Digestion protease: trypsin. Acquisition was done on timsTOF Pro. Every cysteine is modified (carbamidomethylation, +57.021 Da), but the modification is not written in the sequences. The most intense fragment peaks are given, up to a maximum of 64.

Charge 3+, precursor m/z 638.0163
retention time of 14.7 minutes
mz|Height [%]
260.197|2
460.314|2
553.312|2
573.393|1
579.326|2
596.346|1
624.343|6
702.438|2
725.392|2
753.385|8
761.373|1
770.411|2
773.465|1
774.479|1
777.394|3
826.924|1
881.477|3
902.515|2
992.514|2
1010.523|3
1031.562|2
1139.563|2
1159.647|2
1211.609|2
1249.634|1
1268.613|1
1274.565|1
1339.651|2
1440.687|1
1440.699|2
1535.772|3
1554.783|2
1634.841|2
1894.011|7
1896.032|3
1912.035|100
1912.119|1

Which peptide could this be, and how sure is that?
#1 GRPELAEKEEAEITVLK (very strong, 99%)

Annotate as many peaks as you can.
- y2, 260.20
- y4, 460.31
- b5, 553.31
- y5, 573.39
- a6, 596.35
- b6, 624.34
- y6, 702.44
- a7, 725.39
- b7, 753.39
- y7, 773.47
- b14 2+, 777.39
- b15 2+, 826.92
- b8, 881.48
- y8, 902.52
- b9-H2O, 992.51
- b9, 1010.52
- y9, 1031.56
- b10, 1139.56
- y10, 1159.65
- b12, 1339.65
- b14-H2O, 1535.77
- b15-H2O, 1634.84
- precursor, 1912.04

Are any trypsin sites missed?
Count: 1. Location: after K8.